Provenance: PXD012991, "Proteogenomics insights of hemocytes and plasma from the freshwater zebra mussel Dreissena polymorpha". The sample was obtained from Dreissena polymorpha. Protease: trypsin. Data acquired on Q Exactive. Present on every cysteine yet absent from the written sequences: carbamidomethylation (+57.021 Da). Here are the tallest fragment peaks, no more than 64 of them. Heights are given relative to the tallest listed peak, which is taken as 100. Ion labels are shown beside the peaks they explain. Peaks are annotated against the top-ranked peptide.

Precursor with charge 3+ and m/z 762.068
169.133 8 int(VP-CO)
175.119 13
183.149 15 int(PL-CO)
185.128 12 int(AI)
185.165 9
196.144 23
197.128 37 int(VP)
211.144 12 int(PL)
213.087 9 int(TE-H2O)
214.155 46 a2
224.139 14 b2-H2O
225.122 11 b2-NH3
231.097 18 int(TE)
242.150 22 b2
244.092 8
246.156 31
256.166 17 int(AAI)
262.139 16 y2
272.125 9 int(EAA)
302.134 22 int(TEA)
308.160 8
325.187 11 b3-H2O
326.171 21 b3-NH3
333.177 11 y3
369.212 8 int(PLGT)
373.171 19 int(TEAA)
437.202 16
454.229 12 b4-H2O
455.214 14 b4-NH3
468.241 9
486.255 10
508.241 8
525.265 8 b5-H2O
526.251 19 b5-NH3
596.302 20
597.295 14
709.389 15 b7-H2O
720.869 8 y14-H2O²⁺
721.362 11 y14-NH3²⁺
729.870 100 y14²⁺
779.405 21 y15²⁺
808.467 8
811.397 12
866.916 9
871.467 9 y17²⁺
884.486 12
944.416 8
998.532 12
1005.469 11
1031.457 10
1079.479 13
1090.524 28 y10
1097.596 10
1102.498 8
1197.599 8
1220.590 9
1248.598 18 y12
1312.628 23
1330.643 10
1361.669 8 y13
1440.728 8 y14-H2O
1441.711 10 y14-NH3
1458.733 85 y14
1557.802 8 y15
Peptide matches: {"QLTEAAIVPLGTPGRDANFADK": 0.90}
Modifications: none
Elemental formula: C100H162N28O33
Calculated mass: 2283.1859 Da
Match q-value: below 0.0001
From protein: Vinculin (DPMN_012852, A0A9D4N7T8)
Protein positions: 481-502
Taxon: Dreissena polymorpha
Observed mass: 2283.182 Da